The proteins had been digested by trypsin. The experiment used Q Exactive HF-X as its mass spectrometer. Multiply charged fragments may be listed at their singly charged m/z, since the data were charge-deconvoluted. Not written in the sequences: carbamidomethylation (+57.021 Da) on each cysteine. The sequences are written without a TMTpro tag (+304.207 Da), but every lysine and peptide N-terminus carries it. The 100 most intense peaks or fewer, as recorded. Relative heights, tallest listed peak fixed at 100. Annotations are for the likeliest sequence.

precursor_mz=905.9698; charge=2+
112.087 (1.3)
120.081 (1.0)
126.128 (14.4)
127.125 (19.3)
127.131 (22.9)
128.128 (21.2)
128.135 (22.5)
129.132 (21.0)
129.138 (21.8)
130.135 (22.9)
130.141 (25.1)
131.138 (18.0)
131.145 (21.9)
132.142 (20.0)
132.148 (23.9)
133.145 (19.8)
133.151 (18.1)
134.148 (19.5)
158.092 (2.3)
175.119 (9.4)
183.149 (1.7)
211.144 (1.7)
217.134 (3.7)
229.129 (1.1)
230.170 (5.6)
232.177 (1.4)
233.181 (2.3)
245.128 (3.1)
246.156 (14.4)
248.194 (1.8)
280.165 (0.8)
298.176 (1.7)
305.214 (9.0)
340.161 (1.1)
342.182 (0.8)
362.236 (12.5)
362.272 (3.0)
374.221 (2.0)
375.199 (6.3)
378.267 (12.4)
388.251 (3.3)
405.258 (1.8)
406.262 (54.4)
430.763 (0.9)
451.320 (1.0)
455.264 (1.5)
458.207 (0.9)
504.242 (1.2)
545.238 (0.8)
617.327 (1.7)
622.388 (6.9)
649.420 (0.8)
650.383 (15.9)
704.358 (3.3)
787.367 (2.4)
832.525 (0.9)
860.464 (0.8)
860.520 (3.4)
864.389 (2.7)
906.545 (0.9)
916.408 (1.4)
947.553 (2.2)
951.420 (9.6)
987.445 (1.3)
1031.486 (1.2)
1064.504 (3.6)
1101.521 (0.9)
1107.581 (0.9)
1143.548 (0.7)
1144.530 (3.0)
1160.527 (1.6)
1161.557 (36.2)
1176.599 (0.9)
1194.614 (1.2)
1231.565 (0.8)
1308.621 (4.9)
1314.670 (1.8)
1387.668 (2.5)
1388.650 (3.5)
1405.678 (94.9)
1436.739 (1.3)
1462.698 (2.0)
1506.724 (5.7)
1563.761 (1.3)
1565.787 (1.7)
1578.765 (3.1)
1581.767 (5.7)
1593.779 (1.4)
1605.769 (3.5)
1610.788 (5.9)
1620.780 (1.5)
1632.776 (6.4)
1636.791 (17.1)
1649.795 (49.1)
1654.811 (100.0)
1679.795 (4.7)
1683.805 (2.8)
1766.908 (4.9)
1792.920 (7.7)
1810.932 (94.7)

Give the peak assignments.
m/z 1405.68: y12
m/z 1810.93: p
m/z 406.26: b1
m/z 1161.56: y10
m/z 130.14: reporter ion
m/z 132.15: reporter ion
m/z 130.14: reporter ion
m/z 127.13: reporter ion
m/z 128.14: reporter ion
m/z 131.15: reporter ion
m/z 129.14: reporter ion
m/z 128.13: reporter ion
m/z 129.13: reporter ion
m/z 132.14: reporter ion
m/z 133.15: reporter ion
m/z 134.15: reporter ion
m/z 127.13: reporter ion
m/z 133.15: reporter ion
m/z 131.14: reporter ion
m/z 650.38: b3
m/z 246.16: y2
m/z 126.13: reporter ion
m/z 378.27: a1
m/z 951.42: y8
m/z 175.12: y1
m/z 305.21: cleaved tag
m/z 622.39: a3
m/z 375.20: y3
m/z 1308.62: y11
m/z 217.13: int(PF-CO)
m/z 1064.50: y9
m/z 1388.65: y12-NH3
m/z 860.52: b5
m/z 704.36: y6
m/z 245.13: int(PF)
m/z 1144.53: y10-NH3
m/z 864.39: y7
m/z 1387.67: y12-H2O
m/z 158.09: y1-NH3
m/z 947.55: b6
m/z 1565.79: b11
m/z 183.15: int(PL-CO)
m/z 298.18: int(PLS)
m/z 211.14: int(PL)
m/z 617.33: y5
m/z 455.26: int(PFPL)
m/z 1436.74: b10
m/z 112.09: Imm-R-NH3
m/z 1194.61: b8
m/z 504.24: y4
m/z 229.13: y2-NH3
m/z 120.08: Imm-F
m/z 1107.58: b7
m/z 1176.60: b8-H2O
m/z 832.53: a5
m/z 458.21: int(PLSC)
m/z 545.24: int(PLSCS)
m/z 280.17: int(PLS-H2O)
m/z 342.18: int(PFP)
m/z 1143.55: y10-H2O

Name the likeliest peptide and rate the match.
TPFPLSCSLEEAR
Probability correct: 99%
Next best: none

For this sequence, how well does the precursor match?
The theoretical value, m/z 905.9701, yields a relative error of -0.3 ppm.

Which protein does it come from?
Protein-glutamine gamma-glutamyltransferase 2 (TGM2, A0A9F3QUC0), residues 16 to 28.